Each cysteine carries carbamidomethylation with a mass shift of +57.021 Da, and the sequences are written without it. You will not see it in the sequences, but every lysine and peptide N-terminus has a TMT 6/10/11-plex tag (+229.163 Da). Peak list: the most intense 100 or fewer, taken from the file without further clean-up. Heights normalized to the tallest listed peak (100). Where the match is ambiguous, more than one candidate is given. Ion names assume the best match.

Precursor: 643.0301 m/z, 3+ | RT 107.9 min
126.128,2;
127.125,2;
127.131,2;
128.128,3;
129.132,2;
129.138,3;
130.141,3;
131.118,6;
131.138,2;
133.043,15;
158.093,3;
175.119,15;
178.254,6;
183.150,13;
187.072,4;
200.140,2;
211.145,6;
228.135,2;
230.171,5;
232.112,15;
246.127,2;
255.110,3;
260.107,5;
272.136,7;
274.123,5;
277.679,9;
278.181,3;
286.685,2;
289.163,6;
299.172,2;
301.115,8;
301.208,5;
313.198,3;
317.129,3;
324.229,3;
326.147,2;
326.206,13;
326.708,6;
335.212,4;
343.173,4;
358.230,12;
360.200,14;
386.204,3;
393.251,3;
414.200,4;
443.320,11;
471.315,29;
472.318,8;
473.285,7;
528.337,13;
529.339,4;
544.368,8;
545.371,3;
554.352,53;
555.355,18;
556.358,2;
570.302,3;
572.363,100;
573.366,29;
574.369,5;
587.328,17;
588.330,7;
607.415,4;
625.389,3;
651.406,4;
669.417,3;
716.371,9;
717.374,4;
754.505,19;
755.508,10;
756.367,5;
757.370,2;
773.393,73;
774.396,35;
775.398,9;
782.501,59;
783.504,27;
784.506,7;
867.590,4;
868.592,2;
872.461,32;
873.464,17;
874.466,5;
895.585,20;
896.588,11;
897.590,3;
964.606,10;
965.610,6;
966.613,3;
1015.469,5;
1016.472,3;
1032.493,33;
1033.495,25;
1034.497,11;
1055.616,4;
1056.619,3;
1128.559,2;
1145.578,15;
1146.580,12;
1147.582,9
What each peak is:
b4 572.36
y7 773.39
b6 782.50
b4-H2O 554.35
y7+i 774.40
y9 1032.49
y8 872.46
b4+i 573.37
b3 471.32
b6+i 783.50
y9+i 1033.50
b7 895.59
a6 754.51
b4-H2O+i 555.36
y5 587.33
y8+i 873.46
y10 1145.58
y1 175.12
CV-CO internal 232.11
imm(C(cam)) 133.04
y3 360.20
PI-CO internal 183.15
y10+i 1146.58
b2 358.23
b7+i 896.59
a3 443.32
y9+2i 1034.50
a6+i 755.51
y7+2i 775.40
y6 716.37
y10+2i 1147.58
GEN internal 301.12
a4 544.37
b3+i 472.32
b6+2i 784.51
y4 473.29
y2-NH3 272.14
y5+i 588.33
y2 289.16
PI internal 211.15
b4+2i 574.37
y7-NH3 756.37
tag ion 230.17
b1 301.21
y9-NH3 1015.47
LC internal 274.12
CV internal 260.11
y8+2i 874.47
y6+i 717.37
GE internal 187.07
b8 1055.62
y3-NH3 343.17
GENL internal 414.20
a7 867.59
b5-H2O 651.41
b7+2i 897.59
y9-NH3+i 1016.47
a4+i 545.37
tag reporter 129.14
tag reporter 130.14
b8+i 1056.62
y5-NH3 570.30
CVG internal 317.13
y1-NH3 158.09
PIL internal 324.23
tag reporter 128.13
b5 669.42
NL internal 228.14
tag reporter 127.13
tag reporter 129.13
LC-CO internal 246.13
y10-NH3 1128.56
NL-CO internal 200.14
tag reporter 126.13
NLA internal 299.17
b4-H2O+2i 556.36
y7-NH3+i 757.37
a7+i 868.59
tag reporter 131.14
tag reporter 127.13
Sequence: AGLTPILCVGENLANR (secure, 99%)
PTMs: only the fixed ones
Chemical formula: C80[13C]4H144N23[15N]O25S
Calculated monoisotopic mass: 1926.0560 Da
Explained intensity: 90%
Backbone bonds with an ion: 15 of 15
Protein: Triosephosphate isomerase (tpiA, B8FXW1)
Location: 121-136
Protein's organism: Desulfitobacterium hafniense

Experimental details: The material is from Desulfitobacterium hafniense DCB-2. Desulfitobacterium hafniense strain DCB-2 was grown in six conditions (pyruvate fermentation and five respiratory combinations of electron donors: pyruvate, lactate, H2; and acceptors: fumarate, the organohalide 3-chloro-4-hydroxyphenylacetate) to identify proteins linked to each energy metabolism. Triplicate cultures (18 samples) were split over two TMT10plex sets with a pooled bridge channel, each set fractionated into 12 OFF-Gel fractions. Conditions of this sample: strain: DCB-2; material: cells; extract: OFF-Gel peptide fraction; fraction: 05. Protease: trypsin. Acquired on Orbitrap Fusion Lumos with HCD.